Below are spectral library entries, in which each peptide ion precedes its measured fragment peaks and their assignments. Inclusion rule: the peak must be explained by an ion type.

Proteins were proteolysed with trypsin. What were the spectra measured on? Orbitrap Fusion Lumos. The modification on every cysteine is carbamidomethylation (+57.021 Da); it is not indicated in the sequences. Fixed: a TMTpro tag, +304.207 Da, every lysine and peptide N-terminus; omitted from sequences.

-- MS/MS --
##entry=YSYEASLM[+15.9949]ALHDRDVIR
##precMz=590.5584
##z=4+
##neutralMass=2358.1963
136.075 = 66 [immonium Y]; 175.119 = 30 [y1]; 305.215 = 18 [whole tag]; 387.271 = 22 [y3]; 447.234 = 9 [y7-NH3²⁺];
452.247 = 11 [y11³⁺]; 468.277 = 41 [b1]; 512.287 = 17 [y8²⁺]; 537.299 = 29 [b2-H2O]; 547.807 = 50 [y9²⁺];
555.310 = 100 [b2]; 621.324 = 35 [y10²⁺]; 718.372 = 57 [b3]; 724.900 = 78 [y13-CH4SO²⁺]; 756.902 = 30 [y13²⁺];
812.419 = 9 [y14-H2O²⁺]; 847.411 = 79 [b4]
How sure: 0.99